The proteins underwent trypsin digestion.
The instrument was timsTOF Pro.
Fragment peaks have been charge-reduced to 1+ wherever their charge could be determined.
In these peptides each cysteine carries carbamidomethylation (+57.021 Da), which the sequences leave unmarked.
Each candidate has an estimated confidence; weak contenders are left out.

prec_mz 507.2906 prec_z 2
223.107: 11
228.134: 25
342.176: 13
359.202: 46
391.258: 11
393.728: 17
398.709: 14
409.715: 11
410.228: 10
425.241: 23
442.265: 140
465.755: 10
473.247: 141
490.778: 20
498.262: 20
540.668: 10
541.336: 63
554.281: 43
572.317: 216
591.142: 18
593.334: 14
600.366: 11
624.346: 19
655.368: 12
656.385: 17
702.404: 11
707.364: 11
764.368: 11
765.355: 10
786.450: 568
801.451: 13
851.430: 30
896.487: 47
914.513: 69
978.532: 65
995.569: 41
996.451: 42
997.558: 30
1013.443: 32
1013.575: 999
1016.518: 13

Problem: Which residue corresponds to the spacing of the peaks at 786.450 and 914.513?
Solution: It works out to 128.063, which fits glutamine (Q) (residue mass 128.059).

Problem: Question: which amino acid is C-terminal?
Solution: Arginine (R).

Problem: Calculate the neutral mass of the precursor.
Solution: That works out to 1012.567 Da: (m/z − 1.00728) × 2.

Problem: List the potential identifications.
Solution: VQK(hib)VNPSR
Probability correct: 90%
Runners-up: -

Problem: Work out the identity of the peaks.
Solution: 228.13 = b2 | 342.18 = y3-NH3 | 359.20 = y3 | 393.73 = y6++ | 425.24 = b3-NH3 | 442.27 = b3 | 473.25 = y4 | 541.34 = b4 | 572.32 = y5 | 786.45 = y6 | 896.49 = y7-H2O | 914.51 = y7 | 1013.58 = parent

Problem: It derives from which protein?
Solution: Clathrin heavy chain 1 (Cltc, Q68FD5), residues 804 to 811 (not unique: other genes encoding it, 1).

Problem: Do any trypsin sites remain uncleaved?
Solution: None present.

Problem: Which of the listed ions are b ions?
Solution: b2, b3 and b4.

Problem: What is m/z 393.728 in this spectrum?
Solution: At m/z 393.728 the ion is y6++, which denotes the last 6 residues (KVNPSR), charge 2+.